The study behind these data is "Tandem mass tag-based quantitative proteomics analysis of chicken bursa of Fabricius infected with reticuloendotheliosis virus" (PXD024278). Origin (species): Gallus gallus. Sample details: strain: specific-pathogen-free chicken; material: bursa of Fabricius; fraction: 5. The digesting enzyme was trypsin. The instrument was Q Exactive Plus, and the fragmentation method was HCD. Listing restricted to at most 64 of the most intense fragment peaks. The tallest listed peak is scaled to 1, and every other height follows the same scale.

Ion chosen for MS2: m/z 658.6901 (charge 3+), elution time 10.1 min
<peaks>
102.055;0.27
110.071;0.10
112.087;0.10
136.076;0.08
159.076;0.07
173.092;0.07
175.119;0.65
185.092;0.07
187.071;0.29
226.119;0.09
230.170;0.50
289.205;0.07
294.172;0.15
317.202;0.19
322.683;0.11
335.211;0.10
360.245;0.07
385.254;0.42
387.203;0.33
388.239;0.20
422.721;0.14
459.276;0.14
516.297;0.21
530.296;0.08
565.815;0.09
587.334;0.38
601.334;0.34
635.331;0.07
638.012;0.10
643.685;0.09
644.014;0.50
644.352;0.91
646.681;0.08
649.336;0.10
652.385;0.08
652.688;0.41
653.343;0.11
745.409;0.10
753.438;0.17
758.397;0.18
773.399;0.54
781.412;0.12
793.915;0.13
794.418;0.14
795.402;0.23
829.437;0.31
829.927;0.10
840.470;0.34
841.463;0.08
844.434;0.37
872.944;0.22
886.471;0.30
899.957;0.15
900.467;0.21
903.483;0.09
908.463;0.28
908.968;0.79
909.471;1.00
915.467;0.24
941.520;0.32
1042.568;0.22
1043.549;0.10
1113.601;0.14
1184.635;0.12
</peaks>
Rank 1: [+229.1629]-SAAGAGEAATTSTQRPLR, secure
Elemental formula: C78[13C]4H141N26[15N]O29 | Precursor error: -0.4 ppm | Backbone bonds with an ion: 12 of 17 | Protein: RNA-binding protein 15 (RBM15, A0A8V1ABA2) | Residues: 870-887 | Organism: Gallus gallus | Order not shown by the fragments: T10-T13, Q14-R15, P16-L17
Ions assigned: immonium E 102.055; immonium R-NH3 112.087; int GE-CO 159.076; int AT 173.092; y1 175.119; int GE 187.071; intact tag 230.170; a1 289.205; b1 317.202; y5++ 335.211; a2 360.245; y3 385.254; b2 388.239; b3 459.276; b4 516.297; y9++ 530.296; y10++ 565.815; b5 587.334; y11++ 601.334; b6 644.352; y5-NH3 652.385; precursor-H2O+++ 652.688; y6-NH3 753.438; y15++ 758.397; b7 773.399; y16++ 793.915; y16++ 13C 794.418; b15++ 795.402; y17++ 829.437; y7-NH3 840.470; b8 844.434; b17++ 900.467; b9 915.467; y8-NH3 941.520; y9-NH3 1042.568; y10-NH3 1113.601; y11-NH3 1184.635